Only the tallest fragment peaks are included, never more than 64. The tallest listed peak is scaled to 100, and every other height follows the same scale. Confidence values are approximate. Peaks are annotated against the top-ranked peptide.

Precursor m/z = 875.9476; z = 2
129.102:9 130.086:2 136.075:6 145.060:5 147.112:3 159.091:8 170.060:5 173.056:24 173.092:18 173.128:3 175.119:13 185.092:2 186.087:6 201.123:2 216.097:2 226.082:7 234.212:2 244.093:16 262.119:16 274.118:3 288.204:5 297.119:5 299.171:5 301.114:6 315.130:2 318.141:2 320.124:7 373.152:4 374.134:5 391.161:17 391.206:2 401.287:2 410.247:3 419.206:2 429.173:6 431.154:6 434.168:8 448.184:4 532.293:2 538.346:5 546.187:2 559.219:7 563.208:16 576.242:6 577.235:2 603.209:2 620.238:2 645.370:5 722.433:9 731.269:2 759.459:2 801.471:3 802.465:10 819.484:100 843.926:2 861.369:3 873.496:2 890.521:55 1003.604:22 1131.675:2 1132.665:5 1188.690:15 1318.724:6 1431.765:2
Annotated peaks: 175.119 -> y1 +R | 288.204 -> y2 +I | 401.287 -> y3 +L | 538.346 -> y4 +H | 722.433 -> y6 +PS | 819.484 -> y7 +P | 410.247 -> y7 2+ | 890.521 -> y8 +A | 1003.604 -> y9 +I | 1131.675 -> y10 +Q | 1188.690 -> y11 +G | 1431.765 -> y13 +NE | 173.056 -> b1 +[Carbamyl]-E | 320.124 -> b2 +F | 434.168 -> b3 +N | 563.208 -> b4 +E | 620.238 -> b5 +G | 861.369 -> b7 +QI | 801.471 -> y7-H2O | 802.465 -> y7-NH3 | 873.496 -> y8-NH3 | 546.187 -> b4-NH3 | 603.209 -> b5-NH3 | 731.269 -> b6-NH3 | 145.060 -> a1 | 185.092 -> PS internal | 186.087 -> GQ internal | 216.097 -> NE-CO internal | 226.082 -> NE-H2O internal | 244.093 -> NE internal | 262.119 -> FN internal | 297.119 -> EGQ-H2O internal | 299.171 -> GQI internal | 301.114 -> NEG internal | 315.130 -> EGQ internal | 373.152 -> FNE-H2O internal | 391.161 -> FNE internal | 419.206 -> PPSH internal | 429.173 -> NEGQ internal | 448.184 -> FNEG internal | 645.370 -> PPSHLI internal
Proposed sequence: [Carbamyl]-EFNEGQIAPPSHLIR 99%
Mods: carbamylation on the N-terminus | Formula: C77H119N23O24 | Theoretical neutral mass: 1749.8798 Da | From protein: Tumor protein 63 (TP63, Q9H3D4) | Residues: 252-266 | Measured neutral mass: 1749.881 Da | Order not shown by the fragments: P10-S11

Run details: In terms of species, the sample is from Homo sapiens. Conditions of this sample: material: lung tissue; clinical group: lung squamous cell carcinoma tumor; method: label-free LC-MS/MS, Q Exactive, basic reversed-phase fractionation; fraction: bRPLC fraction 03. Proteins were cut into peptides with trypsin. The technique used to fragment the peptides was HCD.